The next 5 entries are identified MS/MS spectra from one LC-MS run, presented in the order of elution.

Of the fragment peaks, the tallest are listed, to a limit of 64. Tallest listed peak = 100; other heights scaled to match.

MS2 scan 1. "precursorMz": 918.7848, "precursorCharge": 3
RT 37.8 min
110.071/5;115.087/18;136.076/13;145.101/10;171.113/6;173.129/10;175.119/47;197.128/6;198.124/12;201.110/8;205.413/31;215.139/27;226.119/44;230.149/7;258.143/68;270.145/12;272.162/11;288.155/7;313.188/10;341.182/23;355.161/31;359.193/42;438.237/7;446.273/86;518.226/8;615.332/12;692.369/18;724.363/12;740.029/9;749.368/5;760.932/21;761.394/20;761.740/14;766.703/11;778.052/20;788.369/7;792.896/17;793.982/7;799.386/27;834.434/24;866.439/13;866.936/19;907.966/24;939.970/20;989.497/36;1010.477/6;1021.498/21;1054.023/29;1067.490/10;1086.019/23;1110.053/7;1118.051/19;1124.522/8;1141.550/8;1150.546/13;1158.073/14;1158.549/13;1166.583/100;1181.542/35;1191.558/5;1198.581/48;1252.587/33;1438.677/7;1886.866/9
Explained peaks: 175.119 (y1+ +R); 446.273 (y4+ +TAV); 615.332 (y12++); 724.363 (y14++ +AM(ox)); 792.896 (y15++ +H); 866.439 (y16++ +F); 939.970 (y17++ +F); 1021.498 (y18++ +Y); 1086.019 (y19++ +E); 1198.581 (y21++ +PQ); 258.143 (b3+ +SGL); 359.193 (b4+ +T); 692.369 (y14-CH4SO++); 834.434 (y16-CH4SO++); 907.966 (y17-CH4SO++); 989.497 (y18-CH4SO++); 1054.023 (y19-CH4SO++); 1141.550 (y20-NH3++); 1166.583 (y21-CH4SO++); 341.182 (b4-H2O+); 438.237 (b5-H2O+); 230.149 (a3+); 272.162 (internal GLT); 355.161 (internal PQE); 518.226 (internal PQEY); 110.071 (imm(H)); 136.076 (imm(Y)); 866.936 (y16++ M+1)
Ranking:
#1 SGLTPQEYFFHAM(ox)GGREGLVDTAVR (fairly confident)
Mods: oxidation on M13 | Theoretical neutral mass: 2753.3231 Da | Residues the ladder does not order: S1-L3, P5-Q6, A12-M13, G14-D21, T22-V24

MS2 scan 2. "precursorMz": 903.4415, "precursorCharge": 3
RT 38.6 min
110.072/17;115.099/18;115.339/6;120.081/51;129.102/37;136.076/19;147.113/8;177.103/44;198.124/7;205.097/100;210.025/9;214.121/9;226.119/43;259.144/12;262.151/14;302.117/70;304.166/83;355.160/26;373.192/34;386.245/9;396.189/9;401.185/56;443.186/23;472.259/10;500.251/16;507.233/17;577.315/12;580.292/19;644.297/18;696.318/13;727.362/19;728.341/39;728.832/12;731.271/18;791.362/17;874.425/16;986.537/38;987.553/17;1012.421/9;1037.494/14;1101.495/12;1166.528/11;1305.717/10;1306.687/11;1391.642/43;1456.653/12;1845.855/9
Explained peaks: 507.233 (y5+); 644.297 (y6+ +H); 791.362 (y7+ +F); 396.189 (y7++); 1101.495 (y9+ +YF); 205.097 (b2+ +GF); 304.166 (b3+ +V); 580.292 (y6-CH4SO+); 727.362 (y7-CH4SO+); 1037.494 (y9-CH4SO+); 1391.642 (y12-CH4SO+); 500.251 (b5-NH3+); 177.103 (a2+); 355.160 (internal PQE); 110.072 (imm(H)); 120.081 (imm(F)); 136.076 (imm(Y))
Ranking:
#1 GFVVNSYKSGLTPQEYFFHAM(ox)GGR (fairly confident)
Mods: oxidation on M21 | Theoretical neutral mass: 2707.2853 Da | Residues the ladder does not order: G1-F2, V4-E15, Y16-F17, A20-R24

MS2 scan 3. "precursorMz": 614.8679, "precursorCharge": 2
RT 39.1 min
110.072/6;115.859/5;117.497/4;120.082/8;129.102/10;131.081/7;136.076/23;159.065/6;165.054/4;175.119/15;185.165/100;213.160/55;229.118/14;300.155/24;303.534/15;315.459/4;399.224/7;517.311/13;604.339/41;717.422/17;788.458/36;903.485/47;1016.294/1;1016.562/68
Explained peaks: 175.119 (y1+ +R); 517.311 (y5+); 604.339 (y6+ +S); 717.422 (y7+ +L); 788.458 (y8+ +A); 903.485 (y9+ +D); 1016.562 (y10+ +L); 213.160 (b2+ +IV); 185.165 (a2+); 229.118 (internal LD); 300.155 (internal LDA); 399.224 (internal VLDA)
Ranking:
#1 IVLDALSATGIR (confident)
Mods: none | Theoretical neutral mass: 1227.7187 Da | From protein: tRNA (guanine(26)-N(2))-dimethyltransferase (trm1, P81554) | Position in protein: 52-63 | Residues the ladder does not order: I1-V2, A8-I11

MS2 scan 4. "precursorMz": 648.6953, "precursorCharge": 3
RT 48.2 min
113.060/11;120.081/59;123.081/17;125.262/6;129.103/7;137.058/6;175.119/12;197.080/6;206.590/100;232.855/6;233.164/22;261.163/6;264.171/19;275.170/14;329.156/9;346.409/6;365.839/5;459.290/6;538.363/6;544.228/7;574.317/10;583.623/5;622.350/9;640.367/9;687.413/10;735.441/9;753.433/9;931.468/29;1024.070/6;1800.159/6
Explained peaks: 275.170 (y3+ +GAK); 459.290 (y5+ +AI); 574.317 (y6+ +D); 931.468 (y9+ +DEI); 640.367 (b6+); 129.103 (y1-H2O+); 622.350 (b6-H2O+); 735.441 (b7-H2O+); 120.081 (imm(F))
Ranking:
#1 EKAPTIIFIDEIDAIGAK (fairly confident)
Mods: none | Theoretical neutral mass: 1943.0615 Da | From protein: Proteasome-activating nucleotidase (pan, Q8U4H3) | Position in protein: 228-245 | Residues the ladder does not order: E1-I6, I7-I9, D10-I12, A14-I15, G16-K18

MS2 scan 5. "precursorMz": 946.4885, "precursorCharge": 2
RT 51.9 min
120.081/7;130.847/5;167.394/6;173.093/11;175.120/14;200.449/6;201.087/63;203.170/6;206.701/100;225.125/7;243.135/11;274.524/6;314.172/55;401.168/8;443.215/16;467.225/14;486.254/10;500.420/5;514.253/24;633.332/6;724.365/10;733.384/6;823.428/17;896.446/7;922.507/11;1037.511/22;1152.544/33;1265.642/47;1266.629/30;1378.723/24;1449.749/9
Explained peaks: 175.120 (y1+ +R); 467.225 (y3+ +YE); 724.365 (y5+ +KE); 823.428 (y6+ +V); 922.507 (y7+ +V); 1037.511 (y8+ +D); 1152.544 (y9+ +D); 1265.642 (y10+ +I); 633.332 (y10++); 1378.723 (y11+ +I); 1449.749 (y12+ +A); 201.087 (b2+ +AE); 314.172 (b3+ +I); 443.215 (b4+ +E); 514.253 (b5+ +A); 173.093 (a2+); 225.125 (internal EI-H2O); 243.135 (internal EI)
Ranking:
#1 AEIEAIIDDVVKEYER (confident)
Mods: none | Theoretical neutral mass: 1890.9575 Da | From protein: DNA-directed RNA polymerase subunit Rpo1C (rpo1C, Q8U0M5) | Position in protein: 42-57 | Residues the ladder does not order: A1-E2, K12-E13, Y14-E15

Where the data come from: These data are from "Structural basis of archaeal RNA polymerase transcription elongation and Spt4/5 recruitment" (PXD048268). In terms of species, the sample is from Pyrococcus furiosus. Sample details: material: His-tag affinity eluate from cell lysate; genotype: His-tagged rpoD (RNA polymerase subunit D); treatment: pulldown bait: His-tagged RNA polymerase; time: 12 hours growth; medium: half-strength SME with yeast extract, peptone, pyruvate; setting: 95 °C, anaerobic. The proteins underwent trypsin digestion. Which instrument? Q Exactive HF.